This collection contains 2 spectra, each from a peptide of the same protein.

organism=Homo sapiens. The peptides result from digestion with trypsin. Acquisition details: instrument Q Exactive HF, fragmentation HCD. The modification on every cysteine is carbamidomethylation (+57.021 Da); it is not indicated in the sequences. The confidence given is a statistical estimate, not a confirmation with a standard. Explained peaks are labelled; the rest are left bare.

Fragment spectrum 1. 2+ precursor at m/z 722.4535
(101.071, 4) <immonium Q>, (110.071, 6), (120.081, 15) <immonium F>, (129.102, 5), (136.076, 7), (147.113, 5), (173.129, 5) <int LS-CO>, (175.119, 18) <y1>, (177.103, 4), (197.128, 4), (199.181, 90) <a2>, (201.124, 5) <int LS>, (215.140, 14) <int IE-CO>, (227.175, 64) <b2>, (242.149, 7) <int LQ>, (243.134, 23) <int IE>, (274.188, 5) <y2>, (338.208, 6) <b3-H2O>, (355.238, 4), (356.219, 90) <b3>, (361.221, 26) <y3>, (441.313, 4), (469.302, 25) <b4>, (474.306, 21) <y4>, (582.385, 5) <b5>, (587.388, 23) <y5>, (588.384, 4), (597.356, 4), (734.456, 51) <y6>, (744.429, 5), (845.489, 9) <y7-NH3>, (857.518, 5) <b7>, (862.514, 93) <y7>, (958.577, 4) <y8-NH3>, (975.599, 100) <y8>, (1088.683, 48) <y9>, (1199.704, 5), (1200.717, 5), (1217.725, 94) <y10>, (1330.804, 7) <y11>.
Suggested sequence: IIEILQFILSVR (very high)

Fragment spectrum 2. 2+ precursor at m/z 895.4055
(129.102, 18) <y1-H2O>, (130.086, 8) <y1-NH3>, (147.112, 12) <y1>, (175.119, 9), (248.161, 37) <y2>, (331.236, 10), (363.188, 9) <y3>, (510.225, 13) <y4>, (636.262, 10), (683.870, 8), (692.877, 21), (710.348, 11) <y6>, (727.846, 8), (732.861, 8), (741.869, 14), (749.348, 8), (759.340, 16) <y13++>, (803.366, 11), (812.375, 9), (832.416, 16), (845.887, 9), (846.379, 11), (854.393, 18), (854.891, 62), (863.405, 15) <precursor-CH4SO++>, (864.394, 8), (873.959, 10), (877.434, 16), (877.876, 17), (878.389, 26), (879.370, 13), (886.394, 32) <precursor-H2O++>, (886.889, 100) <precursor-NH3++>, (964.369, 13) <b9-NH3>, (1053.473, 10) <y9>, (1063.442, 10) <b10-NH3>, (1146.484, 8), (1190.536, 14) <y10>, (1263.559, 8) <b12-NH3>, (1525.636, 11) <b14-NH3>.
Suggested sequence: QGSPTEHEDVTVM[Oxidation]DTK (very high)

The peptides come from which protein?
Inositol 1,4,5-trisphosphate-gated calcium channel ITPR2 (ITPR2, Q14571).